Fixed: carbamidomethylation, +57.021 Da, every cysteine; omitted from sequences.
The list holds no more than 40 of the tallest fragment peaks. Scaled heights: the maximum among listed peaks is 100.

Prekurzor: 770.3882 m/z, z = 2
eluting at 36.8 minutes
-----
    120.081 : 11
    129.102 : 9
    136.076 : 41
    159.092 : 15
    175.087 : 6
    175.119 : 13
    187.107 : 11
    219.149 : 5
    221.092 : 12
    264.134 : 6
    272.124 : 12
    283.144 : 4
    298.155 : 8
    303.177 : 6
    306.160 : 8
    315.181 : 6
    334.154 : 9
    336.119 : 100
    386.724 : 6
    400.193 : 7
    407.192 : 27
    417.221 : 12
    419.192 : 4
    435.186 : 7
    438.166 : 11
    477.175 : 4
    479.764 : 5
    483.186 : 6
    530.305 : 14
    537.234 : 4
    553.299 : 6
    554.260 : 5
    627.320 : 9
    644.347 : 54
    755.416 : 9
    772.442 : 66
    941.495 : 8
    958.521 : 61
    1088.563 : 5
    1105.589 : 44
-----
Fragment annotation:
ion	m/z
y1+	175.119
y2+	303.177
y3+	417.221
y4+	530.305
y5+	644.347
y6+	772.442
y6++	386.724
y7+	958.521
y7++	479.764
y8+	1105.589
y8++	553.299
b2+	221.092
b3+	336.119
b4+	435.186
y3-NH3+	400.193
y5-NH3+	627.320
y6-NH3+	755.416
y7-NH3+	941.495
y8-NH3+	1088.563
a4+	407.192
internal GDV	272.124
internal FW-CO	306.160
internal WK	315.181
internal FW	334.154
internal GDVF	419.192
immonium F	120.081
immonium Y	136.076
immonium W	159.092
Ranking:
  YGDVFWKNLNQR	99%
PTMs: none
Chemical formula: C71H102N20O19
Calculated mass: 1538.7630 Da
Precursor mass error: -0.8 ppm
Matched intensity: 88%
Stretches of unproven order: Y1-G2

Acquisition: Experimental condition: run type: standard. Fragmentation type: HCD. Origin: chemical peptide synthesis.